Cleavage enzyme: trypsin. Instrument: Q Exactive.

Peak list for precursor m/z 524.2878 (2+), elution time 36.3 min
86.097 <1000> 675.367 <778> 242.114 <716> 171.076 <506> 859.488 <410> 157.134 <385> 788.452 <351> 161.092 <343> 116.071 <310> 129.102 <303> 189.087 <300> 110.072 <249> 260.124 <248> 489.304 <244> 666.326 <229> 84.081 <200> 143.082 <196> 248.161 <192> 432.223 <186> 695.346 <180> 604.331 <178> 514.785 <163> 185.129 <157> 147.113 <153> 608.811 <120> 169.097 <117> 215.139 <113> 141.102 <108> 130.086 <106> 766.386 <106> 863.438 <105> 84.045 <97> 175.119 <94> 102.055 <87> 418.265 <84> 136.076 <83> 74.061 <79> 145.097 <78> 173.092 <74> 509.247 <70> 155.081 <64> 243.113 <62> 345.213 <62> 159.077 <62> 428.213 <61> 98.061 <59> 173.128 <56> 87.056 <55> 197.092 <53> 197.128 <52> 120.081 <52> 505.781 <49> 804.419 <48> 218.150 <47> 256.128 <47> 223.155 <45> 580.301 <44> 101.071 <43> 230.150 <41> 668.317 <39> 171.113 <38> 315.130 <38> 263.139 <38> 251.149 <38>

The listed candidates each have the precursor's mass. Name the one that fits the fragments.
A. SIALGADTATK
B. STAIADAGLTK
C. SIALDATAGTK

B

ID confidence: 0.99
Ion assignments: y1 = 147.113; y2 = 248.161; y4 = 418.265; y5 = 489.304; y6 = 604.331; y7 = 675.367; y8 = 788.452; y9 = 859.488; b2 = 189.087; b3 = 260.124; y1-H2O = 129.102; y1-NH3 = 130.086; y2-H2O = 230.150; b2-H2O = 171.076; b3-H2O = 242.114; a2 = 161.092; internal-TA-CO = 145.097; internal-TA-H2O = 155.081; internal-AI-CO = 157.134; internal-GL = 171.113; internal-TA = 173.092; internal-AI = 185.129; internal-LT-H2O = 197.128; internal-LT = 215.139; internal-ADAG = 315.130; immonium T = 74.061; immonium K-NH3 = 84.081; immonium L/I = 86.097